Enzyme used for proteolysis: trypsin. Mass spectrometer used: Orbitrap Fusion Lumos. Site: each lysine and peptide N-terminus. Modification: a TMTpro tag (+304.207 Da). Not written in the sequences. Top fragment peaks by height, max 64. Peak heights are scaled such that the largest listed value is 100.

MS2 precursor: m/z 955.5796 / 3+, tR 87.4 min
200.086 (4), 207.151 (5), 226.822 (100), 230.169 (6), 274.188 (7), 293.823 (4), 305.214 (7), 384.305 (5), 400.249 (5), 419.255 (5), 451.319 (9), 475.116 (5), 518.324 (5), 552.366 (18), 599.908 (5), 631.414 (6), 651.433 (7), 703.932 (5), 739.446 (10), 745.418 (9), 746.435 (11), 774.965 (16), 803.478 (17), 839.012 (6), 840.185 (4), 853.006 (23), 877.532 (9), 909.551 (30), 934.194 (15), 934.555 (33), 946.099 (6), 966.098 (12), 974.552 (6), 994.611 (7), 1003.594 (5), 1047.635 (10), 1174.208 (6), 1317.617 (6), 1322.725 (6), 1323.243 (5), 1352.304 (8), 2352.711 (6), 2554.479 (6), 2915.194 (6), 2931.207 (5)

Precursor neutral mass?
2863.717 Da; that is (m/z − 1.00728) times 3.

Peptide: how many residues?
It has 19 residues.

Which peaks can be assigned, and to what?
934.555 y6, 909.551 b12²⁺, 853.006 b11²⁺, 552.366 y2, 803.478 b10²⁺, 774.965 b9²⁺, 966.098 b13²⁺, 746.435 b4, 739.446 b8²⁺, 1047.635 y7, 451.319 y1, 877.532 y5, 994.611 b14²⁺, 651.433 y3, 305.214 tag ion, 974.552 b6, 631.414 b3, 1174.208 y17²⁺, 946.099 y13²⁺, 419.255 b1, 703.932 b7²⁺, 1003.594 y14²⁺, 518.324 b2

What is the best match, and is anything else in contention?
1. NVLDLDKAAGVLLGPEVTK: very high, 99%

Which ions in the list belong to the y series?
y1, y2, y3, y5, y6, y7, y13, y14 and y17.

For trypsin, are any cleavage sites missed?
The peptide has 1, after K7.

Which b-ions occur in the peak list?
b1, b2, b3, b4, b6, b7, b8, b9, b10, b11, b12, b13 and b14.

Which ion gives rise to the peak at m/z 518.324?
m/z 518.324 represents b2, namely the first 2 residues (NV), charge 1+.